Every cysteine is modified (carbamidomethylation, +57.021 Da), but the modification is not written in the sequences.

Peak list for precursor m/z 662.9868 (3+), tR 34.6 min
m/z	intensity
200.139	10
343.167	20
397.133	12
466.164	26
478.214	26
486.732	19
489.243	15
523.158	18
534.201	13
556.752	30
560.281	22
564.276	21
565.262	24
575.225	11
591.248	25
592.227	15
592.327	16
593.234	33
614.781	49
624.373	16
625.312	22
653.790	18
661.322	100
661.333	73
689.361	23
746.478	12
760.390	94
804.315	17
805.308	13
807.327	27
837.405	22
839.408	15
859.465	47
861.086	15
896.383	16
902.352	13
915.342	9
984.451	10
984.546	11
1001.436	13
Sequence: NEFNSPDPVQVVTAEQGR, highly likely, 90%
Modifications: none | Calculated monoisotopic mass: 1985.9443 Da | Mass error: -2.9 ppm | Cleavages seen: 7 of 17 | Protein: TonB-dependent outer membrane receptor (CCNA_01155, A0A0H3C8S1) | Protein positions: 53-70 | Taxon: Caulobacter vibrioides | Neutral mass: 1985.939 Da
Interpreted peaks:
343.17: y3-NH3
489.24: y4
560.28: y5
592.23: b5
592.33: y11(2+)
624.37: int. PVQVVT
661.32: y6
689.36: y13-H2O(2+)
760.39: y7
804.32: b7
859.47: y8

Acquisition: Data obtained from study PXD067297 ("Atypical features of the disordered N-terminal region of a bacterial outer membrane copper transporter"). Source species: Caulobacter vibrioides NA1000. Digestion was done with trypsin. Instrument = timsTOF Pro.